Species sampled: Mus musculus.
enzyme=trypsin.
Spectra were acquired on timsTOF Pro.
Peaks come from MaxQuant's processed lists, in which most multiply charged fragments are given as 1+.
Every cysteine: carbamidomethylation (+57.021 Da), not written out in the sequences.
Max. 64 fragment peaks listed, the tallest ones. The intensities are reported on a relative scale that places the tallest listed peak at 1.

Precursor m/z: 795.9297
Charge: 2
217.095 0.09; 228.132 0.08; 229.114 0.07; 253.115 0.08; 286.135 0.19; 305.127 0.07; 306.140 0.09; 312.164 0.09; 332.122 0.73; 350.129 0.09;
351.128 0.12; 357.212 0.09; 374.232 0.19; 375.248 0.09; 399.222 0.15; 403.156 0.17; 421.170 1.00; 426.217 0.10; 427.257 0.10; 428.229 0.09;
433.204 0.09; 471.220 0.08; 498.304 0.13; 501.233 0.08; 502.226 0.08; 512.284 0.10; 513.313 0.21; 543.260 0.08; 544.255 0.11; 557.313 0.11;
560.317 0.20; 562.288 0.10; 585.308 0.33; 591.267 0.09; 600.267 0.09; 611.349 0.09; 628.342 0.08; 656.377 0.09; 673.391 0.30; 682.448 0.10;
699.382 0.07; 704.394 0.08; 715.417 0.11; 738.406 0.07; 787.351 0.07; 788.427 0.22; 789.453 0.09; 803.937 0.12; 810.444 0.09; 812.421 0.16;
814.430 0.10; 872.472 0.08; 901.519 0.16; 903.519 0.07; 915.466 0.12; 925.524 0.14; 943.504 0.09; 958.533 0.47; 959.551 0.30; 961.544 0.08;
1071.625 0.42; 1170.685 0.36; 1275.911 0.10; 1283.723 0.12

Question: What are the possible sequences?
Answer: DSFAVLGLDLWQVK
Est. probability: 99%
Lower-ranked matches: none

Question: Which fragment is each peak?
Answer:
421.170  b4
332.122  b3-H2O
958.533  y8
1071.625  y9
1170.685  y10
673.391  y5
788.427  y6
560.317  y4
403.156  b4-H2O
901.519  y7
399.222  int. LGLD
357.212  y3-NH3
656.377  y5-NH3
350.129  b3
428.229  int. LWQ
228.132  int. QV
502.226  b5-H2O
738.406  y13^2

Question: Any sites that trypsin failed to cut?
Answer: No missed cleavages.

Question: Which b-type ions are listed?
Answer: b3 and b4.

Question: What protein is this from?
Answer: Calreticulin (Calr, P14211), residues 309 to 322.

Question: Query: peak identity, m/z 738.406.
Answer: m/z 738.406, ion y13^2, the last 13 residues (SFAVLGLDLWQVK), charge 2+.